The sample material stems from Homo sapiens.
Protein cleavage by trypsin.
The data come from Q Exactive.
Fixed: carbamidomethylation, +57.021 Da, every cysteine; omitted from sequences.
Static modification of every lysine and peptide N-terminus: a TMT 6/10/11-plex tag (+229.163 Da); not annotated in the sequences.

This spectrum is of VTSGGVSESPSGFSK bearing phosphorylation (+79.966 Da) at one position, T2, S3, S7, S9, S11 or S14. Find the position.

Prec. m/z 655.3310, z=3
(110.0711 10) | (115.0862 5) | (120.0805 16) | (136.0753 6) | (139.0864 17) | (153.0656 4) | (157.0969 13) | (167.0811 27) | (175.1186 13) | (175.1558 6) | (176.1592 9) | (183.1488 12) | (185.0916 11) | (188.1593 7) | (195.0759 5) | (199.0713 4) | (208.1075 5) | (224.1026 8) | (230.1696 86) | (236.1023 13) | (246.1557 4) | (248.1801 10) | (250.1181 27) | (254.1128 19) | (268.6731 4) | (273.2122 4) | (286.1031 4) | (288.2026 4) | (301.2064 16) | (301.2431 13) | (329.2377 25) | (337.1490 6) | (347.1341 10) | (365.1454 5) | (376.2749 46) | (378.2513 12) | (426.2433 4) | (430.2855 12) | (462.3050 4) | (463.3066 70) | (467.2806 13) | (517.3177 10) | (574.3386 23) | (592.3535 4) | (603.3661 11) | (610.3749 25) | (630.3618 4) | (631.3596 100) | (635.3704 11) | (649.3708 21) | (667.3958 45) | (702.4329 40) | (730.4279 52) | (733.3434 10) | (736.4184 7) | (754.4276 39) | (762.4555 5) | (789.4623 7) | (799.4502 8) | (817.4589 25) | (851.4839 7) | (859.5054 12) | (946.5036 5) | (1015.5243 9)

Putting the modification on S9 matches b7 at 817.4589 and b8 at 946.5036; putting it on S7 does not. S9, not S11, is consistent with y6^2 at 426.2433, y5 at 754.4276 and y6 at 851.4839. The evidence from y2 at 463.3066, y4 at 667.3958 and y5 at 754.4276 fits S9 and not S14. S9 carries the modification: VTSGGVSES[+79.9663]PSGFSK.

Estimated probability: 0.99
Fragment matches:
631.3596,b5
230.1696,tag ion
463.3066,y2
730.4279,b6
376.2749,y1
667.3958,y4
702.4329,a6
754.4276,y5
167.0811,int(PS-18)
817.4589,b7
329.2377,b1
610.3749,y3
574.3386,b4
120.0805,imm(F)
157.0969,int(GV)
301.2431,a1
430.2855,b2
603.3661,a5
185.0916,int(PS)
517.3177,b3
1015.5243,b9-98
799.4502,b7-18
789.4623,a7
851.4839,y6
736.4184,y5-18
946.5036,b8
426.2433,y6^2